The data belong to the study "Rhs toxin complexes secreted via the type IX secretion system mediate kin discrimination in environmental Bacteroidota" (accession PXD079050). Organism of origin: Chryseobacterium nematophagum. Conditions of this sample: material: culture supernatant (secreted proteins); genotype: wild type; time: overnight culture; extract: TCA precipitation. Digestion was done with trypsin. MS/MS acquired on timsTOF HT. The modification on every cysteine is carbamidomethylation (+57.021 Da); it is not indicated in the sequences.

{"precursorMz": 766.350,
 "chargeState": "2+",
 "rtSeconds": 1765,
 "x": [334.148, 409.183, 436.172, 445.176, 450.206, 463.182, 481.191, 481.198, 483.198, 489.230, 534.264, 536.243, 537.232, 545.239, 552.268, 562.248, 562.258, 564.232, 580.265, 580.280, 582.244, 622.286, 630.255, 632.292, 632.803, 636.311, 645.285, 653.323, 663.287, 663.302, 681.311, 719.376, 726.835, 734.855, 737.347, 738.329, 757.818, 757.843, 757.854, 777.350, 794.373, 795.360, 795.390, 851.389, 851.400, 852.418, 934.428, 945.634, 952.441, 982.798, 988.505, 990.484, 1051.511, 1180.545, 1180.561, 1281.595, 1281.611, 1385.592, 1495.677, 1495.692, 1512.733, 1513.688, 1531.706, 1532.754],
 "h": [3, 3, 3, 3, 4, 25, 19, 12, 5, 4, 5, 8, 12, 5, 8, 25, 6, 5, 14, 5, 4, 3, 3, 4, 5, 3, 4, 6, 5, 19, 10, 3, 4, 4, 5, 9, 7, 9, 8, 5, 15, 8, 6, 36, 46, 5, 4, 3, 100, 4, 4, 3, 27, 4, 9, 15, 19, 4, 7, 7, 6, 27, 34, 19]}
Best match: SYTEVTGGTVSMDGK, confident
Elemental formula: C63H102N16O26S; Theoretical neutral mass: 1530.6872 Da; Share of listed intensity explained: 55%; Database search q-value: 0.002
Explained peaks:
y4 450.206
b4-H2O 463.182
b4 481.191
y5 537.232
a5 552.268
b5-H2O 562.248
b5 580.265
y13-H2O++ 632.292
y13-NH3++ 632.803
y6 636.311
b6-H2O 663.302
b6 681.311
y7 737.347
b7 738.329
parent-NH3++ 757.843
b8-H2O 777.350
y8 794.373
b8 795.360
y9 851.389
y10-H2O 934.428
y10 952.441
y11 1051.511
y12 1180.545
y13 1281.595
b14 1385.592